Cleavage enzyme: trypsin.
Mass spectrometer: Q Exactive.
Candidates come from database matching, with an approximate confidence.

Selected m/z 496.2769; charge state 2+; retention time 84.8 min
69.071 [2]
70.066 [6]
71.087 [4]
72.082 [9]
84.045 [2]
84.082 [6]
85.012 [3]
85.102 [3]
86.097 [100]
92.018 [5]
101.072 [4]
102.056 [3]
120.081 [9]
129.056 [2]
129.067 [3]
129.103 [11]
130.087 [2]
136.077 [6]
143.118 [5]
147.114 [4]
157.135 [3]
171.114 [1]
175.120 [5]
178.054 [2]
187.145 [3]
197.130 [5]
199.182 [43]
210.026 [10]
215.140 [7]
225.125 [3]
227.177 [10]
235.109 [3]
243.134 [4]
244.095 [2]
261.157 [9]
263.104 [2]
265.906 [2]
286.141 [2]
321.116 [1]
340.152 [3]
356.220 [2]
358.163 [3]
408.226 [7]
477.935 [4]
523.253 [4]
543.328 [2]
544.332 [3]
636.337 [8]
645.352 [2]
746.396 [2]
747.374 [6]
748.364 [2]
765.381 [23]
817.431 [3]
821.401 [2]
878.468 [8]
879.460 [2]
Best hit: IIELDFNK
Match probability: 99%
Formula: C46H74N10O14 | Calculated monoisotopic mass: 990.5386 Da | Intensity explained: 72% | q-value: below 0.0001 | Residues the ladder does not order: none
Peaks accounted for:
| m/z | ion |
|---|---|
| 84.045 | E-18 immonium |
| 84.082 | K-17 immonium |
| 86.097 | L/I immonium |
| 102.056 | E immonium |
| 120.081 | F immonium |
| 129.103 | y1-18 |
| 130.087 | y1-17 |
| 147.114 | y1 |
| 199.182 | a2 |
| 215.140 | internal IE-28 |
| 225.125 | internal IE-18 |
| 227.177 | b2 |
| 235.109 | internal DF-28 |
| 243.134 | internal IE |
| 261.157 | y2 |
| 263.104 | internal DF |
| 340.152 | internal ELD-18 |
| 356.220 | b3 |
| 358.163 | internal ELD |
| 408.226 | y3 |
| 523.253 | y4 |
| 636.337 | y5 |
| 747.374 | y6-18 |
| 765.381 | y6 |
| 878.468 | y7 |